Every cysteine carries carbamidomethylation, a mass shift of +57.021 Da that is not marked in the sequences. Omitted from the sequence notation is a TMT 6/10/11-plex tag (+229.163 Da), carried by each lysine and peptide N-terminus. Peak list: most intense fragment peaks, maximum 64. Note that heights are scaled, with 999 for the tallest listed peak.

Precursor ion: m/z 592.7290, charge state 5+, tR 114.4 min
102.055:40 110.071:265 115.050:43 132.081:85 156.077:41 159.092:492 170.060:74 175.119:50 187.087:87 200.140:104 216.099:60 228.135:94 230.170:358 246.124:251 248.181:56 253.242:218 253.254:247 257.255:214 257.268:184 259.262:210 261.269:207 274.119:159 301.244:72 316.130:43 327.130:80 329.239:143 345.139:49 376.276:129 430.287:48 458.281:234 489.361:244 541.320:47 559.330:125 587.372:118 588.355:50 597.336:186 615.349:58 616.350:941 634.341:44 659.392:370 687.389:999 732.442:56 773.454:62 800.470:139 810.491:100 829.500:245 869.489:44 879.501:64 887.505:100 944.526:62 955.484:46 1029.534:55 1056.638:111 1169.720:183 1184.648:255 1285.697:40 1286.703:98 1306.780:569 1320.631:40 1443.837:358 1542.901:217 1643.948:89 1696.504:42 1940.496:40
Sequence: VETGALSWENTVHHIARPGADIK (0.99)
Modifications: only the fixed ones; Molecular formula: C126[13C]8H213N35[15N]2O38; Precursor mass error: +0.2 ppm; Bond coverage: 18 of 22; Measured neutral mass: 2958.609 Da; Order taken from the database: W8-E9, A16-R17, G19-D21
Assignments:
102.055	immonium E
110.071	immonium H
159.092	immonium W
216.099	NT internal
230.170	whole tag
246.124	SW-CO internal
274.119	SW internal
301.244	a1
316.130	WE internal
327.130	ENT-H2O internal
329.239	b1
345.139	ENT internal
376.276	y1
430.287	a2
458.281	b2
489.361	y2
541.320	b3-H2O
559.330	b3
588.355	a4
616.350	b4
659.392	a5
687.389	b5
732.442	y5
800.470	b6
829.500	y6
869.489	b7-H2O
879.501	y14++
887.505	b7
1056.638	y8
1169.720	y9
1306.780	y10
1443.837	y11
1542.901	y12
1643.948	y13

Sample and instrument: organism=Mytilus galloprovincialis. Sample details: material: oocytes; multiplexed conditions: seawater control, DMSO 1.5 M, ethylene glycol 1.5 M, each cryoprotectant with flash freezing or monitored slow freezing; fraction: 6. Proteins were proteolysed with trypsin. The spectra were recorded on LTQ Orbitrap Elite.